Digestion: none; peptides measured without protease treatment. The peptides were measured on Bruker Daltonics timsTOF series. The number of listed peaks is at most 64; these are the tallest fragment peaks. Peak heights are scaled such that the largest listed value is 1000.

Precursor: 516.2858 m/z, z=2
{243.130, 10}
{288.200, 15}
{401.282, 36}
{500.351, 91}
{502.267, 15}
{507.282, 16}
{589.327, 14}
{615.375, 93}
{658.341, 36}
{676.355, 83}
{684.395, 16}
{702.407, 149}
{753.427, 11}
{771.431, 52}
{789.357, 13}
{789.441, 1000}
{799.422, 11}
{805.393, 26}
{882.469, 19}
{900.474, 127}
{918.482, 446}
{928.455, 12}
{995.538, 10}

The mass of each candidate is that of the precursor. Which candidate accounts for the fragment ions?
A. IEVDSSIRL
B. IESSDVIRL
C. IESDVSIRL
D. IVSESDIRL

Pick B, IESSDVIRL. How many b and y ions does each candidate match? 6 for A, 9 for B, 7 for C and 4 for D.

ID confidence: 0.99
Marked peaks:
243.130 b2
288.200 y2
401.282 y3
500.351 y4
507.282 p-H2O(2+)
615.375 y5
684.395 y6-H2O
702.407 y6
771.431 y7-H2O
789.441 y7
882.469 b8-H2O
900.474 b8
918.482 y8